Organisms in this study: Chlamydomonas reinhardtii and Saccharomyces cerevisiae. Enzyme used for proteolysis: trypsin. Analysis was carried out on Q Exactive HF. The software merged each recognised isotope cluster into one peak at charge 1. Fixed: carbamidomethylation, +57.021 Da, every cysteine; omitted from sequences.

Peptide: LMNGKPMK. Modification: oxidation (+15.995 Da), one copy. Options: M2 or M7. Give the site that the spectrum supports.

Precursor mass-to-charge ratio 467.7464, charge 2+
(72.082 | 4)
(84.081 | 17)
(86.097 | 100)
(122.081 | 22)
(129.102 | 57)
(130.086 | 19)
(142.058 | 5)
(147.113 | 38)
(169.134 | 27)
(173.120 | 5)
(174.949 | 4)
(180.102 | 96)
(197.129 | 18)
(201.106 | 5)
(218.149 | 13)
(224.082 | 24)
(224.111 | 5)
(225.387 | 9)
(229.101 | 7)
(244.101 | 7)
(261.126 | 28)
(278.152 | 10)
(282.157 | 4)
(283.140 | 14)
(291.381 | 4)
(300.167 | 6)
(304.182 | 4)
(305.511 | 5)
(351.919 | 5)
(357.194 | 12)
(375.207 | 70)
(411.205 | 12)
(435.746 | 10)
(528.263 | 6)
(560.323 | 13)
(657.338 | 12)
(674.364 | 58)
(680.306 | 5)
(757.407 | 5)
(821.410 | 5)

The modified site is M2, giving LM(+15.99)NGKPMK. M2 fits b2 at 261.126, y3 at 375.207 and y6 at 674.364; the alternative, M7, fails to.

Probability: 99%
Assigned peaks: 84.081 [imm K-NH3], 86.097 [imm L/I], 129.102 [y1-H2O], 130.086 [y1-NH3], 147.113 [y1], 197.129 [b2-CH4SO], 201.106 [int PM-CO], 229.101 [int PM], 261.126 [b2], 278.152 [y2], 300.167 [int NGK], 357.194 [y3-H2O], 375.207 [y3], 411.205 [y7²⁺], 435.746 [p-CH4SO²⁺], 560.323 [y5], 657.338 [b6], 674.364 [y6], 757.407 [y7-CH4SO], 821.410 [y7]